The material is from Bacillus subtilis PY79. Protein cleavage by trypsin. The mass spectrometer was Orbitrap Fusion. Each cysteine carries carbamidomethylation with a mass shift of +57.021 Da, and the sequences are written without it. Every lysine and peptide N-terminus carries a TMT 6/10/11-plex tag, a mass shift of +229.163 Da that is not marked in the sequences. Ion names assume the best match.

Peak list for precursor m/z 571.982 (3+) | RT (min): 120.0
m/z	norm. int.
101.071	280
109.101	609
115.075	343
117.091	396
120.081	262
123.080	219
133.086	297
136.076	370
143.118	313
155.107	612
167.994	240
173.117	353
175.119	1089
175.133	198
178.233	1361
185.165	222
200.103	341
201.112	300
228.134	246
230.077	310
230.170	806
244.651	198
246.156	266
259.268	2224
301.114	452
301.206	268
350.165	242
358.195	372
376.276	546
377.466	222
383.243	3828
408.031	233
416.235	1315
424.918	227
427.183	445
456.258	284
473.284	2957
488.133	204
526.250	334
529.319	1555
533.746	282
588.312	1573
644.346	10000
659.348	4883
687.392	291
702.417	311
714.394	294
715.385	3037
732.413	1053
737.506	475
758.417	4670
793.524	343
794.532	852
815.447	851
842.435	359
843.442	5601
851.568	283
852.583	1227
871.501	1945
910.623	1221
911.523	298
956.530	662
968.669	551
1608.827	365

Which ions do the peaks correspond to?
ion	m/z
y1 +R	175.119
y2 +A	246.156
y4 +NI	473.284
y5 +D	588.312
y6 +A	659.348
y7 +V	758.417
y8 +L	871.501
b1 +A	301.206
b2 +D	416.235
b3 +L	529.319
b4 +D	644.346
b5 +A	715.385
b6 +Q	843.442
b7 +L	956.530
y4-NH3	456.258
a5	687.392
a6	815.447
internal AQ	200.103
internal NI	228.134
internal DN	230.077
internal ADN	301.114
Q immonium	101.071
tag ion	230.170

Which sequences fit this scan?
ADLDAQLVADNIAR
P(correct): 0.99
Lower-ranked matches: -

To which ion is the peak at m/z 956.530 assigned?
Peak at m/z 956.530, assigned b7: the first 7 residues (ADLDAQL), charge 1+.